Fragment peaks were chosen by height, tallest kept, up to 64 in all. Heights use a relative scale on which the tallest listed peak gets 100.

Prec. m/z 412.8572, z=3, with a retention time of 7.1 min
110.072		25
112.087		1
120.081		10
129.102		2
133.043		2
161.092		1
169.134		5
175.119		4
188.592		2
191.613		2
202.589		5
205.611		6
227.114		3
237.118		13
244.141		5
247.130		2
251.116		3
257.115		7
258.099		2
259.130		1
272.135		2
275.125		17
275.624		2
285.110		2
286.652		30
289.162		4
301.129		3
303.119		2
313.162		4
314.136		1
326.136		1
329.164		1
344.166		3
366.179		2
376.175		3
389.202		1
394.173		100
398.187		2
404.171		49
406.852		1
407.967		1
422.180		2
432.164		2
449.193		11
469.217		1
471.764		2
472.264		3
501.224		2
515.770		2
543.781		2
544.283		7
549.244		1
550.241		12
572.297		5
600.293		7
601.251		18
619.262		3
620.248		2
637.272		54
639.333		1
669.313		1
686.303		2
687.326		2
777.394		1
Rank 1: SRC[+57.0215]PVSTC[+57.0215]NR - firm, 99%
Precursor error: -0.1 ppm; Explained intensity: 39%; Bond coverage: 8 of 9
Interpreted peaks: 112.087 [Imm-R-NH3] | 133.043 [Imm-C(cam)] | 175.119 [y1] | 202.589 [b3++] | 227.114 [b2-NH3] | 244.141 [b2] | 251.116 [b4++] | 272.135 [y2-NH3] | 275.624 [y4++] | 289.162 [y2] | 344.166 [b6++] | 376.175 [a3] | 404.171 [b3] | 406.852 [parent-H2O+++] | 432.164 [y3-NH3] | 449.193 [y3] | 501.224 [b4] | 550.241 [y4] | 572.297 [a5] | 600.293 [b5] | 619.262 [y5-H2O] | 620.248 [y5-NH3] | 637.272 [y5] | 669.313 [b6-H2O] | 687.326 [b6]

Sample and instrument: The sample material stems from Homo sapiens. Experimental condition: strain: U2OS; material: cells; method: Q Exactive HF; fraction: F5. Proteolysis was carried out with trypsin. Peptide fragmentation: HCD.